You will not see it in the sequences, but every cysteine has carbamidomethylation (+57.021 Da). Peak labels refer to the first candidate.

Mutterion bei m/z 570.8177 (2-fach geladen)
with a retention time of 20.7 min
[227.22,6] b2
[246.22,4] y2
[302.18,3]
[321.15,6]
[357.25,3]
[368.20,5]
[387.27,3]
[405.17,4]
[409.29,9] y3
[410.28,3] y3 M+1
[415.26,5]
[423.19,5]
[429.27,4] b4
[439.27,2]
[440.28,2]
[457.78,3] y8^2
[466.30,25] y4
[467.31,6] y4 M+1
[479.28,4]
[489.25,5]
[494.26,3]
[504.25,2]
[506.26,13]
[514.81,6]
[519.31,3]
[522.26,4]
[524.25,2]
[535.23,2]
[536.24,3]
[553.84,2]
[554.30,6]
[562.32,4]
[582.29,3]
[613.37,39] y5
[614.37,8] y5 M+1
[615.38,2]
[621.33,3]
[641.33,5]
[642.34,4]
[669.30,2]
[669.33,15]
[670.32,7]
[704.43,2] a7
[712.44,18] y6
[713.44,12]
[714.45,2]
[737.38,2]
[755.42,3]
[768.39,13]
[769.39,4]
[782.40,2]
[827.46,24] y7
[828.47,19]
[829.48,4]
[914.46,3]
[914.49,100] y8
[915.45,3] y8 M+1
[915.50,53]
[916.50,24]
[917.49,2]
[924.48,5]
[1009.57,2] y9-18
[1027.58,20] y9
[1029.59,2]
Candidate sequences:
1. LLSDVFGYVK (0.99)
Monoisotopic mass: 1139.6227 Da
Precursor mass error: -1.6 ppm
Bonds covered: 8 of 9
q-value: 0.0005
From protein: ATP-dependent permease PDR12 (PDR12, Q02785)
Protein positions: 860-869
Taxon: Saccharomyces cerevisiae

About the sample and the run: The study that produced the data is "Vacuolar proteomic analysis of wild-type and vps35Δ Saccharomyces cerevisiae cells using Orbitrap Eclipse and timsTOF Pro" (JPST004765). Sample from Saccharomyces cerevisiae. Label-free proteomics of vacuoles isolated from wild-type and vps35Δ (retromer-deficient) Saccharomyces cerevisiae BY4741 cells harvested at stationary phase. The aim is to identify retromer cargoes that accumulate on vacuoles when retromer fails and that promote vacuolar membrane curvature linked to lipid droplet degradation. The sample: strain: BY4741; material: isolated vacuoles; genotype: vps35 deletion; time: stationary phase. Peptides were produced with trypsin as the protease. Fragments were measured at unit resolution, so match them within 0.5 m/z.